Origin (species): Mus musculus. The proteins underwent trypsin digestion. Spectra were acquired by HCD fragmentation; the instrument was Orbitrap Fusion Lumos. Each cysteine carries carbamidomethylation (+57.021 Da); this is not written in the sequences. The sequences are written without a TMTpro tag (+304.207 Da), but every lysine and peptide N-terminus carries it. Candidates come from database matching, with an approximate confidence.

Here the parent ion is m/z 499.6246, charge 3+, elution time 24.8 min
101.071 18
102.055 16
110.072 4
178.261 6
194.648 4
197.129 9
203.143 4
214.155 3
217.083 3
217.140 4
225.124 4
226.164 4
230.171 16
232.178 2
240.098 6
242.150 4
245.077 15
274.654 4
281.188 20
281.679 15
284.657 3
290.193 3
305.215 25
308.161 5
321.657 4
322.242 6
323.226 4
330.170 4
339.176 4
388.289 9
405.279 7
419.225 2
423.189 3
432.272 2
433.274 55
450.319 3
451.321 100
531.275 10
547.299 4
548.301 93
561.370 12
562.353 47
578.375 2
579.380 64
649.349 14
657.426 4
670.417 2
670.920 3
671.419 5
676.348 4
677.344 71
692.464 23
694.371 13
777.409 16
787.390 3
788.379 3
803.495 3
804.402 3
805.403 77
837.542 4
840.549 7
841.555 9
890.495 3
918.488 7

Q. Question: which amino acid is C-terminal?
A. K (lysine).

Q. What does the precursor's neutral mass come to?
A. That works out to 1495.852 Da: (m/z − 1.00728) × 3.

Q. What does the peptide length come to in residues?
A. Residues: 7.

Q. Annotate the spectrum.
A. 451.321: y1 +K; 226.164: y1(2+); 579.380: y2 +Q; 290.193: y2(2+); 692.464: y3 +L; 433.274: b1 +Q; 548.301: b2 +D; 677.344: b3 +E; 805.403: b4 +Q; 918.488: b5 +L; 561.370: y2-H2O; 562.353: y2-NH3; 281.679: y2-NH3(2+); 803.495: y4-NH3; 531.275: b2-NH3; 787.390: b4-H2O; 788.379: b4-NH3; 405.279: a1; 649.349: a3; 777.409: a4; 890.495: a5; 214.155: internal QL-CO; 217.083: internal DE-CO; 242.150: internal QL; 245.077: internal DE; 101.071: immonium Q; 102.055: immonium E; 305.215: tag ion

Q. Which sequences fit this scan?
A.
  QDEQLQK, probability 99%

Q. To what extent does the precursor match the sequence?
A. +1.9 ppm, based on a calculated m/z of 499.6237.

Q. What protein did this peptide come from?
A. Clathrin light chain A (Clta, O08585), residues 149 to 155.

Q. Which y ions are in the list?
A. y1, y2 and y3.